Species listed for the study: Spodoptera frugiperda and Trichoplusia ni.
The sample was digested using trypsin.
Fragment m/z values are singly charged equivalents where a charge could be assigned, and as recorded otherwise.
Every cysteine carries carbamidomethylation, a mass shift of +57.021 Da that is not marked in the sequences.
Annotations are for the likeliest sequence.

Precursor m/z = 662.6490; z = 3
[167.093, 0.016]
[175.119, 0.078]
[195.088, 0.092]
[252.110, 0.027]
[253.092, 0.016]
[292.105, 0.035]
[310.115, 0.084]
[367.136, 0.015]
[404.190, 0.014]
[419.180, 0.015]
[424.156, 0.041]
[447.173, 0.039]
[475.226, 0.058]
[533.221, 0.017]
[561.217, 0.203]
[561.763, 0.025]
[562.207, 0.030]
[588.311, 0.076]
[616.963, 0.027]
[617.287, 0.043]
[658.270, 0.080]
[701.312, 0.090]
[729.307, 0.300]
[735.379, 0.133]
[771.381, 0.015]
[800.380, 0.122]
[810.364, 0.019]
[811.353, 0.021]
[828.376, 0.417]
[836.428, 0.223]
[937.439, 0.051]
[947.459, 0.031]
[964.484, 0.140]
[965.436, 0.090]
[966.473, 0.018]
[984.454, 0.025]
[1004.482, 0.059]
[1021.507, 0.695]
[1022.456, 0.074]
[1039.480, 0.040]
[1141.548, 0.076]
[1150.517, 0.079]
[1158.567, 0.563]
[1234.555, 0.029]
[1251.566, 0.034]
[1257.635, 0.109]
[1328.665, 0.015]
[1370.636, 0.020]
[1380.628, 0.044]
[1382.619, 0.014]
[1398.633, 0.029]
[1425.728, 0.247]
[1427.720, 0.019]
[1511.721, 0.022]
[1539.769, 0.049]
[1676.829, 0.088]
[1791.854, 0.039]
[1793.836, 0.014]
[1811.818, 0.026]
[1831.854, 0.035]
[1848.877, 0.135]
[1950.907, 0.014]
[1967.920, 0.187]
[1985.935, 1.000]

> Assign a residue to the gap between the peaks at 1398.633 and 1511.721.
The gap amounts to 113.088; the matching residue is leucine or isoleucine (L/I) at residue mass 113.084.

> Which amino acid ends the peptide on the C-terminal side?
The residue is arginine (R).

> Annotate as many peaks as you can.
167.093: a2, 175.119: y1, 195.088: b2, 252.110: internal-HN, 253.092: internal-DH, 292.105: b3-H2O, 310.115: b3, 367.136: internal-DHN, 404.190: y3, 419.180: a4, 424.156: internal-GDHN, 447.173: b4, 475.226: y4, 533.221: a5, 561.217: b5, 588.311: y5, 616.963: y17³⁺, 658.270: b6, 701.312: a7, 729.307: b7, 735.379: y6, 800.380: a8, 810.364: b8-H2O, 811.353: b8-NH3, 828.376: b8, 836.428: y7, 937.439: a9, 947.459: y8-NH3, 964.484: y8, 965.436: b9, 1004.482: y9-NH3, 1021.507: y9, 1022.456: b10, 1141.548: y10-NH3, 1150.517: b11, 1158.567: y10, 1251.566: b12, 1257.635: y11, 1328.665: y12, 1370.636: a13, 1380.628: b13-H2O, 1398.633: b13, 1425.728: y13, 1511.721: b14, 1539.769: y14, 1676.829: y15, 1791.854: y16, 1811.818: b17, 1831.854: y17-NH3, 1848.877: y17, 1985.935: precursor

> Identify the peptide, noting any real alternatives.
HGDHNPAVHGQTFLANDR
Estimated confidence: 99%